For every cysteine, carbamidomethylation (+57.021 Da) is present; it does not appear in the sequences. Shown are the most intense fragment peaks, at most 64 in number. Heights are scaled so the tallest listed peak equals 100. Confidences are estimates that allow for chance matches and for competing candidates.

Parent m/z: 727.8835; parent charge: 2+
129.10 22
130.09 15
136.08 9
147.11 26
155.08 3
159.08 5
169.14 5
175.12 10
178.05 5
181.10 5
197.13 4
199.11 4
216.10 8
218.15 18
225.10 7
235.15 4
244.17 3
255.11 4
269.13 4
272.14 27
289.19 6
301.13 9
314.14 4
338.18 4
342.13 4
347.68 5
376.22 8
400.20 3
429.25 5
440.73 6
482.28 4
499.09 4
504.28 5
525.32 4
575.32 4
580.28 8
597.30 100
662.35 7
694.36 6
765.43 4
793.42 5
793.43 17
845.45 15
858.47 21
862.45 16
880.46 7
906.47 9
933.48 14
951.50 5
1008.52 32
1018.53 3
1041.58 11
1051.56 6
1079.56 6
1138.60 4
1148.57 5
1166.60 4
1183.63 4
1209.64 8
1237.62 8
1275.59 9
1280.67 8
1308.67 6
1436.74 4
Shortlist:
1. RDPIDPVSAGASAAK [0.99]
Mods: none; Elemental formula: C61H103N19O22; Precursor mass error: -0.0 ppm; Cleavages seen: 12 of 14; Species: Homo sapiens; Measured neutral mass: 1453.752 Da; Stretches of unproven order: R1-D2, P3-I4
Interpreted peaks: y1-H2O = 129.10; y1-NH3 = 130.09; y1 = 147.11; internal SA = 159.08; internal PV-CO = 169.14; internal PV = 197.13; internal SAG = 216.10; y2 = 218.15; b2-NH3 = 255.11; b2 = 272.14; y3 = 289.19; y4 = 376.22; y5-H2O = 429.25; b8 2+ = 440.73; b4 = 482.28; y6 = 504.28; y7 = 575.32; b5-NH3 = 580.28; b5 = 597.30; y8 = 662.35; b6 = 694.36; a7 = 765.43; b7 = 793.42; y10 = 858.47; b8-H2O = 862.45; b8 = 880.46; b9-H2O = 933.48; b9 = 951.50; b10 = 1008.52; a11 = 1051.56; b11 = 1079.56; a12 = 1138.60; b12-H2O = 1148.57; b12 = 1166.60; y13 = 1183.63; a13 = 1209.64; b13 = 1237.62; y14-H2O = 1280.67; b14 = 1308.67

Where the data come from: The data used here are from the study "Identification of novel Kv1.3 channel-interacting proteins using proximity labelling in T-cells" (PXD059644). Organism(s): Homo sapiens. Cells labelled with 200 µM biotin for 1 h, lysed in 8 M urea; streptavidin affinity purification or bulk lysate; trypsin/LysC digestion, HLB desalting; Evosep LC (30 samples/day), Q Exactive Plus, label-free DDA. Sample details: strain: Jurkat clone E6-1; material: cells; medium: RPMI-1640 with 10% FBS. Digestion was done with trypsin. Note that fragments of known charge are reported as if singly charged.